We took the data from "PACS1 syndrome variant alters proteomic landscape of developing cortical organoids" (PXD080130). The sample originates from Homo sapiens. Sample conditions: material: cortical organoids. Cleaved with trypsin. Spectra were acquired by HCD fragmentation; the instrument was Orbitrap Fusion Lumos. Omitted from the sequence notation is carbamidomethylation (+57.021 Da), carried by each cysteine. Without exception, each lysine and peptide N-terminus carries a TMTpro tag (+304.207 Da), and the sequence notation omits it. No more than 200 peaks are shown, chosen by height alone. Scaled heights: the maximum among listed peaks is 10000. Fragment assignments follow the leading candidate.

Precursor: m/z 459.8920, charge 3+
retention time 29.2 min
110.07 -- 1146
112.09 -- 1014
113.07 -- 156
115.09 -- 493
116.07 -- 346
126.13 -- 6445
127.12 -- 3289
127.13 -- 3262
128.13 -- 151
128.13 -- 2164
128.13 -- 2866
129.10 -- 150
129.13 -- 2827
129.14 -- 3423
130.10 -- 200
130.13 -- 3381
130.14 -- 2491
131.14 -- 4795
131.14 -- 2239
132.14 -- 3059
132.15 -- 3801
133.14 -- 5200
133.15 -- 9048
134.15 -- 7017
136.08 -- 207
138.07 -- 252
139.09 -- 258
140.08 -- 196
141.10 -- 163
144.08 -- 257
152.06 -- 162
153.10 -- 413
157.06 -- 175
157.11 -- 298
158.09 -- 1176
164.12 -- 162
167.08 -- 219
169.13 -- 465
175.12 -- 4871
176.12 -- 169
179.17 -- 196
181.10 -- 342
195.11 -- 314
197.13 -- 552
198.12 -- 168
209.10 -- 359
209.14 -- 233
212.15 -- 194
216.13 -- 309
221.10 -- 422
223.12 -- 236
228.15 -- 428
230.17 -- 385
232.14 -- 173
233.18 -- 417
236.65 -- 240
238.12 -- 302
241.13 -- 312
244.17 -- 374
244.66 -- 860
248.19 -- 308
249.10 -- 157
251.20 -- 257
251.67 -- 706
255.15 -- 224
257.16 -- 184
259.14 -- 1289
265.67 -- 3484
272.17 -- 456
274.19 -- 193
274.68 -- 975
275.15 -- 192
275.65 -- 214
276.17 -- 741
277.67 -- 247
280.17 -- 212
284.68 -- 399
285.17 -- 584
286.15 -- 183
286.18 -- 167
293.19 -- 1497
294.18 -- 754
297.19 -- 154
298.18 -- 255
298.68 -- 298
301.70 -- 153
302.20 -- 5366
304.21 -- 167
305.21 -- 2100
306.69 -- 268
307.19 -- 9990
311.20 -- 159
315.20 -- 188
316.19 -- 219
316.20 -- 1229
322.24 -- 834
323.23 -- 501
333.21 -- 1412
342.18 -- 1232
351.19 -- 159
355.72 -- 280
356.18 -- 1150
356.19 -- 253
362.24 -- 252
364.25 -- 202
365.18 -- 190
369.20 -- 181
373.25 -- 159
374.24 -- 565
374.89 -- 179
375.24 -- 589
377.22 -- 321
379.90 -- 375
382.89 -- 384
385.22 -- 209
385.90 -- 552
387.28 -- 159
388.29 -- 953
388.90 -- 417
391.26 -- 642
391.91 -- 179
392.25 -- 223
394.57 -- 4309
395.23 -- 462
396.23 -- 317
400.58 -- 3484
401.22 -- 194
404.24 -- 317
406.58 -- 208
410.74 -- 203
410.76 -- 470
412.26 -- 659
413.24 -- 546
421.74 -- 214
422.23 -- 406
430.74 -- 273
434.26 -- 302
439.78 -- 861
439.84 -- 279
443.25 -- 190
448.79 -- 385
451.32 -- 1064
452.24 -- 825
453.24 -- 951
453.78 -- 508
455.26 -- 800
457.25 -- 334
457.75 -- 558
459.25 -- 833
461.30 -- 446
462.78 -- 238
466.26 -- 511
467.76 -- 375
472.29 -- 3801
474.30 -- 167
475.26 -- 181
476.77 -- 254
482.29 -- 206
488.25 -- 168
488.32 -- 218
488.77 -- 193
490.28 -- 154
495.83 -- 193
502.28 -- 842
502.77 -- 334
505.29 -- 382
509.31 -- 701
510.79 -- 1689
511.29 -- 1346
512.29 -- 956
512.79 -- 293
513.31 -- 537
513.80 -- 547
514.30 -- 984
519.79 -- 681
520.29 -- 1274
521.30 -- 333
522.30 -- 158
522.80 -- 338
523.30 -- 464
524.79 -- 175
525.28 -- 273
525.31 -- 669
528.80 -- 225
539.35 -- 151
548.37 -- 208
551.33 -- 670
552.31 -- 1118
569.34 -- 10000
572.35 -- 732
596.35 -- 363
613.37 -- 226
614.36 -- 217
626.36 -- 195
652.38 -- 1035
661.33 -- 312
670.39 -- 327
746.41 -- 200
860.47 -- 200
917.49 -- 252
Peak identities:
imm(R-17) 112.09
reporter ion 126.13
reporter ion 127.12
reporter ion 127.13
reporter ion 128.13
reporter ion 128.13
reporter ion 128.13
reporter ion 129.13
reporter ion 129.14
reporter ion 130.13
reporter ion 130.14
reporter ion 131.14
reporter ion 131.14
reporter ion 132.14
reporter ion 132.15
reporter ion 133.14
reporter ion 133.15
reporter ion 134.15
y1-18 157.11
y1-17 158.09
y1 175.12
y1 isotope 176.12
y4(2+) 236.65
y2-17 259.14
b2-98(2+) 265.67
y2 276.17
int PVT-18 280.17
y5(2+) 285.17
int PPV 294.18
int PVT 298.18
intact tag 305.21
b3-98(2+) 356.18
y3 375.24
int PPVT 395.23
b5-98(2+) 453.24
y4-17 455.26
y4 472.29
y5-18 551.33
y5-17 552.31
y5 569.34
y6-98 652.38
ID: S[Phospho]RT[Phospho]PPVTR
ID confidence: near certain
Mods: phosphorylation on S1 and phosphorylation on T3 | Chemical formula: C46[13C]7H95N15[15N]2O21P2 | Theoretical neutral mass: 1376.6539 Da | Mass error: +0.2 ppm | Bonds covered: 5 of 7 | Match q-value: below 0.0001 | Protein match: Serine/arginine repetitive matrix protein 2 (SRRM2, Q9UQ35) | Order taken from the database: S1-T3